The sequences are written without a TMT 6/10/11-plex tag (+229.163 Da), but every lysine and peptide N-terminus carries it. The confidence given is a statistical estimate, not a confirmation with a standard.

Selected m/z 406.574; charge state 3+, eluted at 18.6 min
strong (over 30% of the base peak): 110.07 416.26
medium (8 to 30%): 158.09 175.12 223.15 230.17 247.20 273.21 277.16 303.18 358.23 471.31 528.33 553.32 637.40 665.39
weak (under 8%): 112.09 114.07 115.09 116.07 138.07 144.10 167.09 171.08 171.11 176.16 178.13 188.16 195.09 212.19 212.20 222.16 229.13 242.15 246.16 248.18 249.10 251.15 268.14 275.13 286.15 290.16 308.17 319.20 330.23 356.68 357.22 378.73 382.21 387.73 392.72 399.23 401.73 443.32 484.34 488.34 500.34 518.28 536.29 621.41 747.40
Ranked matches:
  QLGHHIGAR (toss-up, 50%)
  QIGHHIGAR (toss-up, 50%)
Leucine and isoleucine cannot be told apart here.
Measured neutral mass: 1216.700 Da
What each peak is, taking the likeliest candidate: 175.12 -> y1, 246.16 -> y2, 303.18 -> y3, 416.26 -> y4, 553.32 -> y5, 277.16 -> y5^2, 747.40 -> y7, 358.23 -> b1, 471.31 -> b2, 528.33 -> b3, 665.39 -> b4, 401.73 -> b5^2, 158.09 -> y1-17, 229.13 -> y2-17, 286.15 -> y3-17, 399.23 -> y4-17, 536.29 -> y5-17, 392.72 -> b5-18^2, 330.23 -> a1, 443.32 -> a2, 500.34 -> a3, 637.40 -> a4, 167.09 -> int(GH-28), 171.11 -> int(LG), 195.09 -> int(GH), 223.15 -> int(HI-28), 242.15 -> int(IGA), 251.15 -> int(HI), 275.13 -> int(HH), 308.17 -> int(LGH), 110.07 -> imm(H), 112.09 -> imm(R-17), 230.17 -> tag ion

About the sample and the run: The specimen is from Equus caballus. Recorded for this sample: strain: Thoroughbred; material: gluteus medius muscle; mixed groups: 5 RER-susceptible and 5 control horses in one TMT11 multiplex. Proteins were digested with trypsin. MS used: Q Exactive HF.